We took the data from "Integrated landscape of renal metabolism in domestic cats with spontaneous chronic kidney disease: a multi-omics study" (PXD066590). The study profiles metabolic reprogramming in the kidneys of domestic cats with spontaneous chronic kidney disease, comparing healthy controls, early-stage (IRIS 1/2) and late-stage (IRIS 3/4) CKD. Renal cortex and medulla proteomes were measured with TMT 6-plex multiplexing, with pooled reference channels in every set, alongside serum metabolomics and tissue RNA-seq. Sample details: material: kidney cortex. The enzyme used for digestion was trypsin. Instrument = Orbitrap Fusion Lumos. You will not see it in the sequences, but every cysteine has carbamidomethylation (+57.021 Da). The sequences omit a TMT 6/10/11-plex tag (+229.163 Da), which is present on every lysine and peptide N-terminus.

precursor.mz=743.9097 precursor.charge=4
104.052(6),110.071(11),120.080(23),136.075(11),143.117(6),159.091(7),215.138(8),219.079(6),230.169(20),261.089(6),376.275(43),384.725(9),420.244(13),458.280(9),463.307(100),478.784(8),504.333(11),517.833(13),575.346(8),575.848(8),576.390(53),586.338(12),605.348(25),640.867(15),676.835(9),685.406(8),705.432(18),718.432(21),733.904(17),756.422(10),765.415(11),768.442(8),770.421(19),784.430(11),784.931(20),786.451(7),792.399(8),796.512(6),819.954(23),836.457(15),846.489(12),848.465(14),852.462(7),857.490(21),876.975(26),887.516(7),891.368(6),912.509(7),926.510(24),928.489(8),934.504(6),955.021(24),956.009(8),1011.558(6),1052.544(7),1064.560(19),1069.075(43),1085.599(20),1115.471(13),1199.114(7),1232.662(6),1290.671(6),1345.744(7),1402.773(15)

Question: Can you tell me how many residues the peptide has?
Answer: 25 residues long.

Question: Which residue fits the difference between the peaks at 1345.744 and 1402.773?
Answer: The residue matching the gap of 57.029 is glycine (G), residue mass 57.021.

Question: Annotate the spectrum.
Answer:
- 376.275: y1
- 463.307: y2
- 576.390: y3
- 705.432: y4
- 586.338: b4
- 685.406: b5
- 786.451: b6
- 857.490: b7
- 1085.599: b9
- 1232.662: b10
- 1345.744: b11
- 1402.773: b12
- 770.421: b13++
- 819.954: b14++
- 848.465: b15++
- 876.975: b16++
- 926.510: b17++
- 955.021: b18++
- 1011.558: b19++
- 1069.075: b20++
- 1199.114: b22++
- 768.442: b6-H2O
- 261.089: internal ME
- 104.052: imm(M)
- 110.071: imm(H)
- 120.080: imm(F)
- 230.169: cleaved tag

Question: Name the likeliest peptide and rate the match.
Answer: LGADVTAVEFLGHVGGVGIDMEISK
Chance of being right: 99%
Other contenders: none